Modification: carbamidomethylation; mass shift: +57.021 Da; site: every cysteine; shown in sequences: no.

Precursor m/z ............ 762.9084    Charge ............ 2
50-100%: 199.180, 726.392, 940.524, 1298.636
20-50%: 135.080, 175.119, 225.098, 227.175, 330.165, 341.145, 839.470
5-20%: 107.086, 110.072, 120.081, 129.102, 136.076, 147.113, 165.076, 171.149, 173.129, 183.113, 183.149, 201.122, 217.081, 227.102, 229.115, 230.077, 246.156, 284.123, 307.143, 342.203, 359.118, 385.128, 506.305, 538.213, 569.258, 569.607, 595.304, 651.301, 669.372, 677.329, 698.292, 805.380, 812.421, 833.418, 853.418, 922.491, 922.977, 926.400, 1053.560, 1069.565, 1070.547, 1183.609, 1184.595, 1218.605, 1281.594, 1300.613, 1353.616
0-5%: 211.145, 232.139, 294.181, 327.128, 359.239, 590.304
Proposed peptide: IIDNETLGYFLAR (99%)
Modifications: none
Monoisotopic mass: 1523.7984 Da
Matched intensity: 49%
Bonds covered: 11 of 12
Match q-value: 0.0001
From protein: glycine--tRNA ligase (TGGT1_256990, S7UYX0)
Residues: 439-451
Protein's organism: Toxoplasma gondii
Observed mass: 1523.802 Da
Order not fixed by the main ion series: none
Peak identities: 120.08 is imm(F), 136.08 is imm(Y), 175.12 is y1, 199.18 is a2, 227.18 is b2, 230.08 is int. DN, 246.16 is y2, 342.20 is b3, 359.12 is int. DNE, 359.24 is y3, 506.31 is y4, 669.37 is y5, 726.39 is y6, 839.47 is y7, 940.52 is y8, 1069.57 is y9, 1183.61 is y10, 1298.64 is y11

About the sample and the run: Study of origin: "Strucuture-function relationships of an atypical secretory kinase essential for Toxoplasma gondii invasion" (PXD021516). Biological source: Toxoplasma gondii GT1. Proteins were cut into peptides with trypsin. Data acquired on Q Exactive Plus.